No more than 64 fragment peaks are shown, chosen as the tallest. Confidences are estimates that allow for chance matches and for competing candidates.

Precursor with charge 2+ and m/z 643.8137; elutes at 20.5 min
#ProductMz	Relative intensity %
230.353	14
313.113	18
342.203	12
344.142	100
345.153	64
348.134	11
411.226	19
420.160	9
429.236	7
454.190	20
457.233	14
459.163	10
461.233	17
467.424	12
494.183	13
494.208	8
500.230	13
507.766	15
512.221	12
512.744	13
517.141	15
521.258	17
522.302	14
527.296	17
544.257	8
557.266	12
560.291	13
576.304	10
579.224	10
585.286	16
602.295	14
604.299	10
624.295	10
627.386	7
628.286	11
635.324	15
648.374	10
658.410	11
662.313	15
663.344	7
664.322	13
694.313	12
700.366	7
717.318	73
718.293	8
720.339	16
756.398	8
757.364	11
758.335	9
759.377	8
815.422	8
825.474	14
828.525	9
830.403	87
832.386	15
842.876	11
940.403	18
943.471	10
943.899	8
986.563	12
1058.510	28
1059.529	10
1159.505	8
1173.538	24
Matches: {"IDDLLDWDGPK": "firm, 99%"}
Chemical formula: C58H87N13O20
Backbone bonds with an ion: 6 of 10
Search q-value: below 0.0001
Protein match: Epsin-5 (ENT5, Q03769)
Protein's organism: Saccharomyces cerevisiae
Neutral mass: 1285.613 Da
Order not shown by the fragments: W7-K11
Fragment ions: 344.14 b3, 830.40 y7, 717.32 y6, 1058.51 y9, 1173.54 y10, 521.26 y9-NH3(2+), 602.30 y5, 457.23 b4, 342.20 internal-DLL, 943.47 y8, 429.24 a4

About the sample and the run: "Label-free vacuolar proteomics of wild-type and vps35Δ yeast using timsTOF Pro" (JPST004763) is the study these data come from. The sample analysed here came from Saccharomyces cerevisiae. Experimental condition: strain: BY4741; material: isolated vacuoles; genotype: wild type; time: stationary phase. Protease used: trypsin. Analysis was carried out on timsTOF Pro.